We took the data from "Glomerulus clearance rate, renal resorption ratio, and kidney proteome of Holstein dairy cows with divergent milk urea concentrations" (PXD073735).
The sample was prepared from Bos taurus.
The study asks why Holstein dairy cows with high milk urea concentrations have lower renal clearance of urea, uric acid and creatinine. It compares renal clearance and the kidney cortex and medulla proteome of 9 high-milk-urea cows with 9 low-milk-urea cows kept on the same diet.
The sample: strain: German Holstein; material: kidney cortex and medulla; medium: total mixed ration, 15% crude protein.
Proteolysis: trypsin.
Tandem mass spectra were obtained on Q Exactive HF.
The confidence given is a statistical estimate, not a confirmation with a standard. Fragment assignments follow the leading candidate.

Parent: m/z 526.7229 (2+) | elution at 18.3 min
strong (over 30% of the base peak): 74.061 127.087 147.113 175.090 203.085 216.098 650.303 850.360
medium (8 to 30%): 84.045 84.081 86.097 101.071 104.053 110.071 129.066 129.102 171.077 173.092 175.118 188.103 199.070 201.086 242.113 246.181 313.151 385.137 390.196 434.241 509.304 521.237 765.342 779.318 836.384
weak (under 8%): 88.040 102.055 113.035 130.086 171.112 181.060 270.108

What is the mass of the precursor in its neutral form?
Mass (neutral) 1051.431 Da, computed as (m/z − 1.00728) × 2.

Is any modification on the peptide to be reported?
No, nothing to report.

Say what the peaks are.
147.113 [y1+], 390.196 [y3+], 521.237 [y4+], 779.318 [y6+], 850.360 [y7+], 203.085 [b2+], 129.102 [y1-H2O+], 130.086 [y1-NH3+], 175.090 [a2+], 84.045 [imm. E-H2O], 84.081 [imm. K-NH3], 102.055 [imm. E], 104.053 [imm. M]

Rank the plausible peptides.
1. AMAEEMNEK (confidence 0.99)